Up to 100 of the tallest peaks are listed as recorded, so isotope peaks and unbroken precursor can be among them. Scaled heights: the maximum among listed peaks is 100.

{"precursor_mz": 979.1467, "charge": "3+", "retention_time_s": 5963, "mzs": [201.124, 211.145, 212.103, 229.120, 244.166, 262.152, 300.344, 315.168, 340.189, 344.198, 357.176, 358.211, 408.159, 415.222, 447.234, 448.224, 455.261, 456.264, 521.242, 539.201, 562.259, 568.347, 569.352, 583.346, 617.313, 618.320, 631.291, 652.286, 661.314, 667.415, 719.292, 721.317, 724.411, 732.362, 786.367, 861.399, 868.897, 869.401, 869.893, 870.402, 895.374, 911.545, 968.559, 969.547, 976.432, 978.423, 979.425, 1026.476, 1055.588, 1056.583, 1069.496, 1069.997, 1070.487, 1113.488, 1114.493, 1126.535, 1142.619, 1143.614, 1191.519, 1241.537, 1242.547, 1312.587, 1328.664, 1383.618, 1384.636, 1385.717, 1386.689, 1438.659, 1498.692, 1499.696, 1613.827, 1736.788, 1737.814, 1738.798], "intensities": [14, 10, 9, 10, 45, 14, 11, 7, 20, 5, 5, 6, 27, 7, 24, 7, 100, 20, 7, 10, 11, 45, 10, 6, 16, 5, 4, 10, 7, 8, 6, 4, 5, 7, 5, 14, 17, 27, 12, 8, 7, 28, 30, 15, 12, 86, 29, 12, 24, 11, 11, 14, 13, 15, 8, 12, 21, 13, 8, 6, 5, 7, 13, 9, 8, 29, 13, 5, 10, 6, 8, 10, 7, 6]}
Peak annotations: 244.166 y2, 358.211 y3, 455.261 y4, 568.347 y5, 667.415 y6, 911.545 y8, 968.559 y9, 1055.588 y10, 1142.619 y11, 1328.664 y13, 1385.717 y14, 1613.827 y16, 408.159 b3, 539.201 b4, 652.286 b5, 895.374 b7, 1191.519 b11-H2O, 201.124 int ID-CO, 211.145 int IP, 212.103 int PN, 229.120 int ID, 315.168 int GASV, 344.198 int PFV, 357.176 int INE, 415.222 int SVID, 521.242 int FEMI, 456.264 y4 M+1, 569.352 y5 M+1, 1056.583 y10 M+1, 1143.614 y11 M+1
Possible identities:
1. MFEMINEGASVIDIGGESSGPFVIPNPK	0.99
Formula: C130H203N31O42S2
Matched intensity: 50%
Cleavages seen: 16 of 27
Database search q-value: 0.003
Protein: Hydroxymethyldihydropterin pyrophosphokinase-dihydropteroate synthase (PF3D7_0810800, Q8IAU3)
Location: 418-445
Organism: Plasmodium falciparum

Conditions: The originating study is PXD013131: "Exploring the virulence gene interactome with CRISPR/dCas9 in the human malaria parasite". The biological source of the sample is Plasmodium falciparum 3D7. Formaldehyde cross-linked ring-stage parasites, nuclear chromatin sonicated, anti-HA immunoprecipitation of dCas9-3HA, on-bead trypsin/LysC digestion, C18 StageTip desalting; nanoLC-MS/MS data-dependent label-free on Q Exactive HF-X. Cleaved with trypsin. Data were collected with HCD fragmentation on Q Exactive HF-X.